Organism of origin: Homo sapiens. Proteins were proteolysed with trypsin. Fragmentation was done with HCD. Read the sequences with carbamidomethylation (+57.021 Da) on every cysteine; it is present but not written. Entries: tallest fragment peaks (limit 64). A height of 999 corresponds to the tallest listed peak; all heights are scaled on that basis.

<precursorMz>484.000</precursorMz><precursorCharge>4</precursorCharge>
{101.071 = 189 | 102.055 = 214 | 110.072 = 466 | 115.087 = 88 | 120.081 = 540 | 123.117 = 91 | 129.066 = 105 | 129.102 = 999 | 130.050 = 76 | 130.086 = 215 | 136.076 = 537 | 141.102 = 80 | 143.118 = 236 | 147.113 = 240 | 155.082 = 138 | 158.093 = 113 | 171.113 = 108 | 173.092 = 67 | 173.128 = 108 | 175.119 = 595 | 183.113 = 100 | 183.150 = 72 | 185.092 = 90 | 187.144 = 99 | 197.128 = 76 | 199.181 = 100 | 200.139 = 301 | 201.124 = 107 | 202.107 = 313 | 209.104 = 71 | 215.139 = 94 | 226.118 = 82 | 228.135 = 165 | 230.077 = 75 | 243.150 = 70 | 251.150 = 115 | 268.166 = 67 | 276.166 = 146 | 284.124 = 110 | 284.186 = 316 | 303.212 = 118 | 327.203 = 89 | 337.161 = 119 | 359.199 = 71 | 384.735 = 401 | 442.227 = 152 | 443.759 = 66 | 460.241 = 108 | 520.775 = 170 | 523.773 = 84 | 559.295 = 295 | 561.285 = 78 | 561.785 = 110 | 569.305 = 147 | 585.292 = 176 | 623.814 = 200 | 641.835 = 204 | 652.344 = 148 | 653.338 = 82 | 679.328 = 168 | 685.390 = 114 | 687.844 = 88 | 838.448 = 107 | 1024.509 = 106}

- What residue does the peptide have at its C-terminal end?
  Arginine (R).

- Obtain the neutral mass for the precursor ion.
  Neutral mass: 1931.971 Da; formula: (m/z − 1.00728) × 4.

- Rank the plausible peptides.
  1. KTETVQEACERELALR, 0.99

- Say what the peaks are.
  y1 = 175.119 | y7++ = 443.759 | y8++ = 523.773 | y9++ = 559.295 | y10++ = 623.814 | y11++ = 687.844 | b4 = 460.241 | y1-NH3 = 158.093 | y11-NH3++ = 679.328 | b4-H2O = 442.227 | immonium Q = 101.071 | immonium E = 102.055

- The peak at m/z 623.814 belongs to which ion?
  The identity of the m/z 623.814 peak is y10++: the last 10 residues (EACERELALR), charge 2+.

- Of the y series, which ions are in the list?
  y1, y7, y8, y9, y10 and y11.

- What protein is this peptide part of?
  DNA fragmentation factor subunit alpha (DFFA, O00273), residues 281 to 296.